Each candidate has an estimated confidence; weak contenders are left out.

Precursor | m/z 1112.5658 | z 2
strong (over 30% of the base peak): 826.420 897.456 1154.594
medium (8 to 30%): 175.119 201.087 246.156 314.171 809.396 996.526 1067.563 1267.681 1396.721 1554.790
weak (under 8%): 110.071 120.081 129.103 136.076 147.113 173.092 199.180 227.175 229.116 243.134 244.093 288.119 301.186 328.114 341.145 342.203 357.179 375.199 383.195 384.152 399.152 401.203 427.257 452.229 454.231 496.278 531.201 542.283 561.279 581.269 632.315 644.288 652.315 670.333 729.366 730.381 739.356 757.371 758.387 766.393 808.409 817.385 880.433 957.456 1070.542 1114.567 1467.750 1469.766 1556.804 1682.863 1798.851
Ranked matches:
  AELLDQSAELSAVAPPAWEAR (99%)
Modifications: none
Calculated mass: 2223.1172 Da
Precursor error: -0.1 ppm
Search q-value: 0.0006
Order taken from the database: A1-E2
Peak annotations: y7+ at 826.420 | y8+ at 897.456 | y11+ at 1154.594 | y9+ at 996.526 | y12+ at 1267.681 | y10+ at 1067.563 | b3+ at 314.171 | y7-NH3+ at 809.396 | b2+ at 201.087 | y13+ at 1396.721 | y2+ at 246.156 | y15+ at 1554.790 | y1+ at 175.119 | y14+ at 1467.750 | internal-PPAWE at 581.269 | internal-LLD at 342.203 | y6+ at 729.366 | b9+ at 957.456 | internal-LDQ at 357.179 | internal-PPAW at 452.229 | b5+ at 542.283 | b7+ at 757.371 | internal-DQ at 244.093 | y4+ at 561.279 | b7-H2O+ at 739.356 | y3+ at 375.199 | internal-LL at 227.175 | internal-SAEL at 401.203 | y7-H2O+ at 808.409 | b4+ at 427.257 | y8-NH3+ at 880.433 | b10+ at 1070.542 | internal-LL-CO at 199.180 | y5+ at 632.315 | internal-LD at 229.116 | y16+ at 1682.863 | internal-SAE at 288.119 | a2+ at 173.092 | internal-EL at 243.134

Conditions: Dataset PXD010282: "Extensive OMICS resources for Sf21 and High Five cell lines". Species in the dataset: Spodoptera frugiperda and Trichoplusia ni. Recorded for this sample: strain: Sf21; material: cells; extract: tryptic peptides, high pH reversed-phase prefractionated; method: MaxQuant Andromeda peak list, HCD FTMS. Protein cleavage by trypsin. These are deconvoluted peaks, so an ion of higher charge, the precursor included, can appear at its 1+ m/z.